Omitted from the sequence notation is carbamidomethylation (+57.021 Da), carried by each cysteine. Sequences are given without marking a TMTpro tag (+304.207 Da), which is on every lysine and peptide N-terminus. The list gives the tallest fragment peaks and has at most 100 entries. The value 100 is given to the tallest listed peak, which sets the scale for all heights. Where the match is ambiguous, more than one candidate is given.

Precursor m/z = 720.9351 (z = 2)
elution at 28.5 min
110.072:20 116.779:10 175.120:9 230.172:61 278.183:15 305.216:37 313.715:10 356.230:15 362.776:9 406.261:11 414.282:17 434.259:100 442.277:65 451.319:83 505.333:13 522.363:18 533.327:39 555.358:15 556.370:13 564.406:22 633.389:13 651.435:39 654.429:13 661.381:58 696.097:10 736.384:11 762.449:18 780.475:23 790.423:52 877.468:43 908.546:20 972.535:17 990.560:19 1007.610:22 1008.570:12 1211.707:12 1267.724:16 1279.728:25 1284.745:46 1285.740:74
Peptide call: EVQESLK (99%)
Precursor mass error: +5.2 ppm
Bonds covered: 6 of 6
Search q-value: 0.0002
Protein's organism: Mus musculus
Measured neutral mass: 1439.856 Da
Stretches of unproven order: none
Ions assigned: b1 434.259; y1 451.319; b3 661.381; b4 790.423; b5 877.468; y3 651.435; b2 533.327; whole tag 305.216; y4 780.475; y2 564.406; y6 1007.610; y5 908.546; b6 990.560; b6-H2O 972.535; a2 505.333; a3 633.389; a1 406.261

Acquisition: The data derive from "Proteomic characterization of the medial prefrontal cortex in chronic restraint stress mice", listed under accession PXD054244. The sample was prepared from Mus musculus. Conditions of this sample: material: medial prefrontal cortex. The protein sample was treated with trypsin for digestion. Data were collected on Orbitrap Fusion Lumos.